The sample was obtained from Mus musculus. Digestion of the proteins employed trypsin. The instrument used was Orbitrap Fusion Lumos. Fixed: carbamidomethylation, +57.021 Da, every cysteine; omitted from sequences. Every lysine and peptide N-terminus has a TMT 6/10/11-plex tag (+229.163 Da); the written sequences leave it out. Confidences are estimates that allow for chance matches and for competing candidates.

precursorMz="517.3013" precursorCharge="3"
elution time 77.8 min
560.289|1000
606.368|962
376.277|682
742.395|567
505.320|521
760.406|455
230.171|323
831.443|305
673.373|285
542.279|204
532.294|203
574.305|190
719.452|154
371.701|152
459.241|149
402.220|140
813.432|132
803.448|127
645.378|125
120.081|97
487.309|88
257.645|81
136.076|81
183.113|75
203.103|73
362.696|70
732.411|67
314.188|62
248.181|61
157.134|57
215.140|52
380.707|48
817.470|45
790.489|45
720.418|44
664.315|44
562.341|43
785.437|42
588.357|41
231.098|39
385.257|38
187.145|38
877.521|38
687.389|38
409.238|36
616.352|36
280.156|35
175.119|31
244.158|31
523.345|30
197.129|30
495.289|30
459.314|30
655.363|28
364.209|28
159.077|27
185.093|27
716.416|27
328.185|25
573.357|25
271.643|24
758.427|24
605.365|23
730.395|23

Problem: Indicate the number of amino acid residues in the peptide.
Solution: 11 amino acid residues.

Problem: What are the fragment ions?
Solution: y1 at 376.28, y2 at 505.32, y3 at 606.37, y4 at 719.45, y5 at 790.49, y6 at 877.52, b2 at 402.22, b3 at 459.24, b4 at 560.29, b5 at 673.37, b6 at 760.41, b7 at 831.44, y2-H2O at 487.31, y2-H2O 2+ at 244.16, y3-H2O at 588.36, b4-H2O at 542.28, b5-H2O at 655.36, b6-H2O at 742.40, b7-H2O at 813.43, a4 at 532.29, a5 at 645.38, a6 at 732.41, a7 at 803.45, GT internal at 159.08, TI-CO internal at 187.15, TI-H2O internal at 197.13, TE-CO internal at 203.10, TI internal at 215.14, TE internal at 231.10, whole tag at 230.17

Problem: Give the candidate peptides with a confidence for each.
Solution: GDGTISAITEK
Match probability: 0.99
Probably co-isolated: AASDIAM(+15.99)TELPPTHPIR (4+), giving y1 at 175.12, y3 at 385.26, b4 at 574.31, b5 at 687.39, y6 at 720.42, b6 at 758.43, y7 at 817.47